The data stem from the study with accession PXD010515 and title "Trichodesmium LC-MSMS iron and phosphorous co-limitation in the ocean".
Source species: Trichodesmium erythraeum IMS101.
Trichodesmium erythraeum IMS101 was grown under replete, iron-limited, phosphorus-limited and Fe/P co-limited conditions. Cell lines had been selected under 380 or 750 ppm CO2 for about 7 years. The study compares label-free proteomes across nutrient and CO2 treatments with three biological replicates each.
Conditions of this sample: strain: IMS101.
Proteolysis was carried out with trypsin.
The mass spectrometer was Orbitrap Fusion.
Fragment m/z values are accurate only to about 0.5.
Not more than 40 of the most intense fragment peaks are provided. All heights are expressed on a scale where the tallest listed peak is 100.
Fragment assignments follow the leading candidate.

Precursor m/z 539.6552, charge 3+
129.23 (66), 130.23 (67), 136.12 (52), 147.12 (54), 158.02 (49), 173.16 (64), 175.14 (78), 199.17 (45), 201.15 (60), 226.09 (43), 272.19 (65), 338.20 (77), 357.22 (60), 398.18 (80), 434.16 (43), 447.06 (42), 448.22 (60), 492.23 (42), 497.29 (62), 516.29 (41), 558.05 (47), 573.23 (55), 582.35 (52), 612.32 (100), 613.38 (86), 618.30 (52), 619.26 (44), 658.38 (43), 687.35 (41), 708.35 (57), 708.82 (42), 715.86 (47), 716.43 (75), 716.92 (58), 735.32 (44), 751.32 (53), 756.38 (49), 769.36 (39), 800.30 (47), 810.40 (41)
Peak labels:
147.12 → y1
357.22 → y3
398.18 → b3
582.35 → b5
612.32 → y6
810.40 → y8
Potential peptides: {"IFHLAPKPTPGTPLK": 0.99}
Modifications: none | Molecular formula: C78H125N19O18 | Bond coverage: 6 of 14 | Species: Trichodesmium erythraeum | Observed mass: 1615.944 Da